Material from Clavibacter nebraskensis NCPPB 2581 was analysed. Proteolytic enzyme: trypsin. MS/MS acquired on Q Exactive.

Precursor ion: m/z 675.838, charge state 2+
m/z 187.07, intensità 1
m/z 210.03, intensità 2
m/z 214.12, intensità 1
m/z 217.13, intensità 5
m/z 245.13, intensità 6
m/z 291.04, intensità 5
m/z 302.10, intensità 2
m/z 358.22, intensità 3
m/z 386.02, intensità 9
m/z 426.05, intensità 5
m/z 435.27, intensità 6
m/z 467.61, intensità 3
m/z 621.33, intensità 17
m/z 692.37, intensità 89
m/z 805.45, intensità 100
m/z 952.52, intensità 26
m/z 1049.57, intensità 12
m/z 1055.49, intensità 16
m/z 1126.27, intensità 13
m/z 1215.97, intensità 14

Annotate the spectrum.
435.27 y3 | 621.33 y5 | 692.37 y6 | 805.45 y7 | 952.52 y8 | 1049.57 y9 | 187.07 b2 | 302.10 b3 | 217.13 int PF-CO | 245.13 int PF

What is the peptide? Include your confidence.
ADDPFLAADIFR - 99%

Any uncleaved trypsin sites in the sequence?
No missed sites.

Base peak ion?
m/z 805.45 = y7; the last 7 residues (LAADIFR), charge 1+.

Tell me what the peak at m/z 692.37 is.
Ion: y6. m/z: 692.37. Corresponds to the last 6 residues (AADIFR), charge 1+.